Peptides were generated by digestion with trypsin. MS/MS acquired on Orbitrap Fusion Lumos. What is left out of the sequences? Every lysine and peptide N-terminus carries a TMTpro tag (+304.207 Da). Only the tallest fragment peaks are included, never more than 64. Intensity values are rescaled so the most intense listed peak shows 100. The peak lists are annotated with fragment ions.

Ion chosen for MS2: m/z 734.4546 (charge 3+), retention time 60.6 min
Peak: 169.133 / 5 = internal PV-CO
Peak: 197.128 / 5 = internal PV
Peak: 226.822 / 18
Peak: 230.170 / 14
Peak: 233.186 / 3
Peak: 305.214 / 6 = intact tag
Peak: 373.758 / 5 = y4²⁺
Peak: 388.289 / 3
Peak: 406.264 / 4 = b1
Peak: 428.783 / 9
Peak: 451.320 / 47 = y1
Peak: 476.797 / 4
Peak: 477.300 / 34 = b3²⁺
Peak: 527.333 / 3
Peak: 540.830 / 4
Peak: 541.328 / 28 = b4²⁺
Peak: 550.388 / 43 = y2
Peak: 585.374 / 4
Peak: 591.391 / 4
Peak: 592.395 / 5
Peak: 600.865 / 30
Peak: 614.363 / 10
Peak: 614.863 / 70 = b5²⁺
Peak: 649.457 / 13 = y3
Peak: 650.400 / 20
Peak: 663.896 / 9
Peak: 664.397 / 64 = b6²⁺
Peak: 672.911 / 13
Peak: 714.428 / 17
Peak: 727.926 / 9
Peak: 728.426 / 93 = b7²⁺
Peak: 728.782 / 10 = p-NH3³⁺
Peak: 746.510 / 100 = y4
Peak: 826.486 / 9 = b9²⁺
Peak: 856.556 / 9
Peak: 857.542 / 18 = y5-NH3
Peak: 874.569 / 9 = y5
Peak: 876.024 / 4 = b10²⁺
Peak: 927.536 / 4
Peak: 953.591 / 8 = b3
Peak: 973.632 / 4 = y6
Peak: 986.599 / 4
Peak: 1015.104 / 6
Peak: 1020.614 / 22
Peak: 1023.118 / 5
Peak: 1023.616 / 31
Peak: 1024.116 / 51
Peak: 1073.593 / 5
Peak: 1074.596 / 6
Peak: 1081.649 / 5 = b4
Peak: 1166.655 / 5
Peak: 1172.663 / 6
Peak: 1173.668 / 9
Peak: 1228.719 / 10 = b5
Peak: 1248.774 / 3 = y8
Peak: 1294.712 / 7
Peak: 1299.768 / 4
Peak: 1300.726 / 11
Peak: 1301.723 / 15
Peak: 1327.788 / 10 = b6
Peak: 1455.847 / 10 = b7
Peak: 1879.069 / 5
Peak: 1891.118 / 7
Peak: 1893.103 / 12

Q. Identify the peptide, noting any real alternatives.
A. TKDQFVQPVVK
Confidence: near certain

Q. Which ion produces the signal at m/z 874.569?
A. Ion y5 is the peak at m/z 874.569: the last 5 residues (QPVVK), charge 1+.